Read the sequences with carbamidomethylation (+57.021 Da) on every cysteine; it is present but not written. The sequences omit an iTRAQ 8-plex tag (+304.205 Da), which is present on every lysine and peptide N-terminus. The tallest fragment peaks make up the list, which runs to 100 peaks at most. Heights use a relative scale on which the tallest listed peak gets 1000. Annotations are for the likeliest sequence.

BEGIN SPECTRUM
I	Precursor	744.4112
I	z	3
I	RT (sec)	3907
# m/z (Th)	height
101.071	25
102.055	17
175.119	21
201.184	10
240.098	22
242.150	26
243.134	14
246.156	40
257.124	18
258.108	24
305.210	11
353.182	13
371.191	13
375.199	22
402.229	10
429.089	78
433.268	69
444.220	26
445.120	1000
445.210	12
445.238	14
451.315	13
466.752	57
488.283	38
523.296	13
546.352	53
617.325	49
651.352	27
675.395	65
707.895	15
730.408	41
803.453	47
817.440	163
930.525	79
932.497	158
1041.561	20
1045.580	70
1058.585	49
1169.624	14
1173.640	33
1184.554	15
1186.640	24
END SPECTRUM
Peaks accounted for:
175.119: y1 +R
246.156: y2 +A
375.199: y3 +E
488.283: y4 +L
617.325: y5 +E
730.408: y6 +L
817.440: y7 +S
930.525: y8 +L
1058.585: y9 +Q
1186.640: y10 +Q
433.268: b1 +Q
546.352: b2 +L
675.395: b3 +E
803.453: b4 +Q
932.497: b5 +E
1045.580: b6 +L
1173.640: b7 +Q
1041.561: y9-NH3
1169.624: y10-NH3
240.098: internal EQ-H2O
242.150: internal LQ
243.134: internal LE
257.124: internal QQ
258.108: internal EQ
353.182: internal LEQ-H2O
371.191: internal LEQ
101.071: imm(Q)
102.055: imm(E)
305.210: whole tag
First choice: QLEQELQQLSLELEAR - 99%
Modified residues: only the fixed ones | Elemental formula: C89[13C]7H163N26[15N]O33 | Precursor mass error: +0.3 ppm | Bonds covered: 15 of 15 | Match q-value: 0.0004 | Protein match: Leucine zipper putative tumor suppressor 2 (Lzts2, Q3LUD4) | Location: 631-646

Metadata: Taxonomy: Rattus rattus. Experimental condition: material: INS-1E insulinoma cells; strain: INS-1E. Proteins were digested with trypsin. The mass spectrometer used was LTQ Orbitrap Velos, with HCD as the fragmentation method.